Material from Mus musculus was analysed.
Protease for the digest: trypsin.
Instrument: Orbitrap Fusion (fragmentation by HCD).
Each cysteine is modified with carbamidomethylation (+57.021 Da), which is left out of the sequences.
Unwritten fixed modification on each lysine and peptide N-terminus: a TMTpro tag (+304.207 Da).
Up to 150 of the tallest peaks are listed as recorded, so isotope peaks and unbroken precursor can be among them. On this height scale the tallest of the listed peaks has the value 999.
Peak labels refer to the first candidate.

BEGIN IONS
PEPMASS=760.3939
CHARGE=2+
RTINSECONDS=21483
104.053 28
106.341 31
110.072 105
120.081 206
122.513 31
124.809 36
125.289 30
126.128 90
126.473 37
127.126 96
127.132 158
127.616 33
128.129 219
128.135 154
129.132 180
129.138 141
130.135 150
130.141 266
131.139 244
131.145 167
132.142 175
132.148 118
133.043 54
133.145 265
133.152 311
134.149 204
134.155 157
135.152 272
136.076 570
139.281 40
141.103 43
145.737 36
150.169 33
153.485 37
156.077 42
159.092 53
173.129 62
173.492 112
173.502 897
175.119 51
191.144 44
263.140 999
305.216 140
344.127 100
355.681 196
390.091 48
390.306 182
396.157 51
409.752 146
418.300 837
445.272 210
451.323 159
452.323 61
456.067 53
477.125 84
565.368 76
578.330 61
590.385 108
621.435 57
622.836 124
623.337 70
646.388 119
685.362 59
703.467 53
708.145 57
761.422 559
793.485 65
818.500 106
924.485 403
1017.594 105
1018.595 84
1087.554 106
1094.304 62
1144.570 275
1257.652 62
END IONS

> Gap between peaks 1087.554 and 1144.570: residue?
The step is 57.016; glycine (G) has residue mass 57.021 and matches it.

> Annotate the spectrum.
104.053,imm(M)
120.081,imm(F)
126.128,tag reporter
127.126,tag reporter
127.132,tag reporter
128.129,tag reporter
128.135,tag reporter
129.132,tag reporter
129.138,tag reporter
130.135,tag reporter
130.141,tag reporter
131.139,tag reporter
131.145,tag reporter
132.142,tag reporter
132.148,tag reporter
133.145,tag reporter
133.152,tag reporter
134.149,tag reporter
134.155,tag reporter
135.152,tag reporter
136.076,imm(Y)
263.140,y2
305.216,intact tag
344.127,internal PMD
390.306,a1
418.300,b1
646.388,b3
924.485,b5
1087.554,b6
1144.570,b7
1257.652,b8

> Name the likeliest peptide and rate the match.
{"LPMDYYGIPF": "firm, 99%"}

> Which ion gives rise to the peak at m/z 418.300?
Assignment for m/z 418.300: b1, i.e. the first residue (L), charge 1+.